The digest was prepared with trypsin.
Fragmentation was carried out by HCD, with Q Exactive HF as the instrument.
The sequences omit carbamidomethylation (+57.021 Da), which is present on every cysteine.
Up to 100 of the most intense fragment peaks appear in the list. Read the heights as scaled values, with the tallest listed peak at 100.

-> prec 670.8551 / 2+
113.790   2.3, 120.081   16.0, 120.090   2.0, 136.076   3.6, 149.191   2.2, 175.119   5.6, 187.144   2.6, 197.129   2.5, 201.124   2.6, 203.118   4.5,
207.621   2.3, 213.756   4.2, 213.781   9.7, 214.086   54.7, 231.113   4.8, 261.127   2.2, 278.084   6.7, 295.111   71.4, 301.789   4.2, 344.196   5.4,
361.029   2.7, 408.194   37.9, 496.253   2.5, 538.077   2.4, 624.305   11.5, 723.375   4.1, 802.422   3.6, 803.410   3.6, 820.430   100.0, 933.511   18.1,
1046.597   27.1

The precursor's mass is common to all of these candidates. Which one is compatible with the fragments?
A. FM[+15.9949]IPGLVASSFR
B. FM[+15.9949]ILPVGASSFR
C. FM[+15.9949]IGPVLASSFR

B fits best.

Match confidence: 99%
Fragment assignments: 120.08: imm. F, 175.12: y1, 197.13: int PV, 231.11: b2-CH4SO, 261.13: int M[+15.9949]I, 295.11: b2, 344.20: b3-CH4SO, 408.19: b3, 496.25: y4, 624.31: y6, 723.38: y7, 802.42: y8-H2O, 803.41: y8-NH3, 820.43: y8, 933.51: y9, 1046.60: y10